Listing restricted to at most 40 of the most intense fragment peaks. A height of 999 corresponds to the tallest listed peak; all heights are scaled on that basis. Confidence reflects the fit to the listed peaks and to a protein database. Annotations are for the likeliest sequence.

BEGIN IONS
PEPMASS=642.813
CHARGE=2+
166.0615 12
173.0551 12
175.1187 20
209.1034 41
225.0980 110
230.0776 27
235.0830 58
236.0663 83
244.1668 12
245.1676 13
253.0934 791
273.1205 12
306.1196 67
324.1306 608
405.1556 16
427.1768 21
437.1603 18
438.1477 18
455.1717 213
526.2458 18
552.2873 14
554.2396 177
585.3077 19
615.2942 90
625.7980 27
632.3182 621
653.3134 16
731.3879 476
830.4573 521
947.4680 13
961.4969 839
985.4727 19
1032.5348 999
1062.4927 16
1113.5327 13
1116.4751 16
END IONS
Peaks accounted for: {"175.1187": "y(1) +R", "632.3182": "y(5)", "731.3879": "y(6) +V", "830.4573": "y(7) +V", "961.4969": "y(8) +M", "1032.5348": "y(9) +A", "253.0934": "b(2) +DH", "324.1306": "b(3) +A", "455.1717": "b(4) +M", "554.2396": "b(5) +V", "653.3134": "b(6) +V", "405.1556": "y(3)-NH3", "615.2942": "y(5)-NH3", "235.0830": "b(2)-H2O", "306.1196": "b(3)-H2O", "437.1603": "b(4)-H2O", "225.0980": "a(2)", "427.1768": "a(4)", "526.2458": "a(5)", "209.1034": "HA internal"}
Match: DHAMVVPLC(cam)SR, 99%
Mods: carbamidomethylation on C9 | Formula: C53H89N17O16S2 | Theoretical neutral mass: 1283.6115 Da | Bond coverage: 6 of 10 | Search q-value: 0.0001 | Taxon: Trichoplusia ni | Precursor neutral mass: 1283.611 Da

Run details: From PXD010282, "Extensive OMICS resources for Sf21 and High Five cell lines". The study covers Spodoptera frugiperda and Trichoplusia ni. Sample details: strain: High Five; material: cells; extract: tryptic peptides, high pH reversed-phase prefractionated; method: MaxQuant Andromeda peak list, HCD FTMS. Digestion: trypsin. Multiply charged fragments may be listed at their singly charged m/z, since the data were charge-deconvoluted.